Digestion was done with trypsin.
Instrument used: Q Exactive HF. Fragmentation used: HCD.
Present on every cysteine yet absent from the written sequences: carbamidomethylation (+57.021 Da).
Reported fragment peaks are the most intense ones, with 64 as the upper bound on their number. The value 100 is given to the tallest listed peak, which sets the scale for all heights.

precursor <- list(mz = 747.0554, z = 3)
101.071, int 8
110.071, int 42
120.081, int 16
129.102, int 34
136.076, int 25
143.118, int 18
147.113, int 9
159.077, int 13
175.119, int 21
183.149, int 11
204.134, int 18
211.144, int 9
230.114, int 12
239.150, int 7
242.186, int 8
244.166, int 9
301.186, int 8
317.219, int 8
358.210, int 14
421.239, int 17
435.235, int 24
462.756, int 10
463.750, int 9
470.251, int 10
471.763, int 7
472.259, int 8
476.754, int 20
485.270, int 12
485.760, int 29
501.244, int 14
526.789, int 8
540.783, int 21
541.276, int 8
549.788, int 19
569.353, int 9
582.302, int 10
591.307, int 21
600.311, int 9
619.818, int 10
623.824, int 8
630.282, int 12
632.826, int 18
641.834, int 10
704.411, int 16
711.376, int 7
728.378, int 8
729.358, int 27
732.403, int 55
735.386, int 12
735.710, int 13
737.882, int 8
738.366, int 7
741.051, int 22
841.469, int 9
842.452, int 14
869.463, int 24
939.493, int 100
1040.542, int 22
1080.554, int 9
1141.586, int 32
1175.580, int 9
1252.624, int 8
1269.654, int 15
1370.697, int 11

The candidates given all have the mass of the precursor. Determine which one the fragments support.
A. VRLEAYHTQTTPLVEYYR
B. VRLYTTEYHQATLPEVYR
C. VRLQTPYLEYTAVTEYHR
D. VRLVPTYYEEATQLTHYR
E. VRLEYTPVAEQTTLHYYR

Answer: A
Ion matches (b and y): 16 for A, 2 for B, 1 for C, 1 for D and 3 for E.

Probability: 99%
What each peak is:
- y7+, 939.493
- b6+, 732.403
- immonium H, 110.071
- y9+, 1141.586
- b8++, 485.760
- y5+, 729.358
- immonium Y, 136.076
- b7++, 435.235
- b7+, 869.463
- y8+, 1040.542
- parent-H2O+++, 741.051
- y1+, 175.119
- b10-H2O++, 591.307
- b9-H2O++, 540.783
- b8-H2O++, 476.754
- b9++, 549.788
- b2-NH3++, 120.081
- a6+, 704.411
- y10+, 1269.654
- y3+, 501.244
- internal TQ, 230.114
- y4+, 630.282
- y11+, 1370.697
- internal PL-CO, 183.149
- b11-H2O++, 641.834
- y7++, 470.251
- internal PL, 211.144
- b9-H2O+, 1080.554
- a7+, 841.469
- b10++, 600.311
- b9-NH3++, 541.276
- immonium Q, 101.071
- y10-NH3+, 1252.624
- b2-NH3+, 239.150